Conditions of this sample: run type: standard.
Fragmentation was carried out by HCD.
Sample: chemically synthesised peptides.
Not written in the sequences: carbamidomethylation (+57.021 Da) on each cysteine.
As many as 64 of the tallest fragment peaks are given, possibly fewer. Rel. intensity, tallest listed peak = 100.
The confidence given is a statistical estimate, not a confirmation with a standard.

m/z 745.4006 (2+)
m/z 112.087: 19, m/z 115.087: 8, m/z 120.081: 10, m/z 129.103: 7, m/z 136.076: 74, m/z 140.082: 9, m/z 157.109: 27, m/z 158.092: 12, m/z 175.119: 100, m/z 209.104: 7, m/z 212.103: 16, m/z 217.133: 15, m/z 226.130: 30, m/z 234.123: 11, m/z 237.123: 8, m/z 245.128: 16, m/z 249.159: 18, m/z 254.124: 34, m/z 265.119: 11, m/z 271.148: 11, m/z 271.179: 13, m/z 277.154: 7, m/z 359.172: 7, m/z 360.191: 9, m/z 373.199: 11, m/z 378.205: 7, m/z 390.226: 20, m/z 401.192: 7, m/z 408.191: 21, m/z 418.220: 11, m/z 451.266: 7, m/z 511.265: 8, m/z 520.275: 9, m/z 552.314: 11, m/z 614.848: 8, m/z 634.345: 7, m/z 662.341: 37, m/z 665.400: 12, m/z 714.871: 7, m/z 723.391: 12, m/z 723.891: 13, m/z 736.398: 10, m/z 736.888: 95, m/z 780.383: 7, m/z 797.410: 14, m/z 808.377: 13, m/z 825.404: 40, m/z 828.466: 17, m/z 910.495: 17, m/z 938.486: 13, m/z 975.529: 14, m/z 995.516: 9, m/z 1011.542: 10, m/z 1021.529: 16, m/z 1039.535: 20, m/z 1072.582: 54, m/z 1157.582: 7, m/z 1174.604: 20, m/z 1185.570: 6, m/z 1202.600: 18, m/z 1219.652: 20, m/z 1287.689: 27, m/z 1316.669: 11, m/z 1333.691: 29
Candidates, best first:
* RNFPFYITYIR 99%
Precursor error: -0.8 ppm
Share of listed intensity explained: 84%
Measured neutral mass: 1488.787 Da
Annotation:
m/z 112.087: 19 (imm. R-NH3), m/z 115.087: 8 (?), m/z 120.081: 10 (imm. F), m/z 129.103: 7 (?), m/z 136.076: 74 (imm. Y), m/z 140.082: 9 (?), m/z 157.109: 27 (y1-H2O), m/z 158.092: 12 (y1-NH3), m/z 175.119: 100 (y1), m/z 209.104: 7 (?), m/z 212.103: 16 (?), m/z 217.133: 15 (internal FP-CO), m/z 226.130: 30 (?), m/z 234.123: 11 (?), m/z 237.123: 8 (internal TY-CO), m/z 245.128: 16 (internal FP), m/z 249.159: 18 (internal YI-CO), m/z 254.124: 34 (b2-NH3), m/z 265.119: 11 (internal TY), m/z 271.148: 11 (b2), m/z 271.179: 13 (y2-NH3), m/z 277.154: 7 (internal YI), m/z 359.172: 7 (internal NFP), m/z 360.191: 9 (internal YIT-H2O), m/z 373.199: 11 (?), m/z 378.205: 7 (internal YIT), m/z 390.226: 20 (a3), m/z 401.192: 7 (b3-NH3), m/z 408.191: 21 (internal PFY), m/z 418.220: 11 (b3), m/z 451.266: 7 (y3), m/z 511.265: 8 (b8-H2O²⁺), m/z 520.275: 9 (b8²⁺), m/z 552.314: 11 (y4), m/z 614.848: 8 (?), m/z 634.345: 7 (a5), m/z 662.341: 37 (b5), m/z 665.400: 12 (y5), m/z 714.871: 7 (?), m/z 723.391: 12 (?), m/z 723.891: 13 (?), m/z 736.398: 10 (prec-H2O²⁺), m/z 736.888: 95 (prec-NH3²⁺), m/z 780.383: 7 (?), m/z 797.410: 14 (a6), m/z 808.377: 13 (b6-NH3), m/z 825.404: 40 (b6), m/z 828.466: 17 (y6), m/z 910.495: 17 (a7), m/z 938.486: 13 (b7), m/z 975.529: 14 (y7), m/z 995.516: 9 (?), m/z 1011.542: 10 (a8), m/z 1021.529: 16 (b8-H2O), m/z 1039.535: 20 (b8), m/z 1072.582: 54 (y8), m/z 1157.582: 7 (?), m/z 1174.604: 20 (a9), m/z 1185.570: 6 (b9-NH3), m/z 1202.600: 18 (b9), m/z 1219.652: 20 (y9), m/z 1287.689: 27 (?), m/z 1316.669: 11 (y10-NH3), m/z 1333.691: 29 (y10)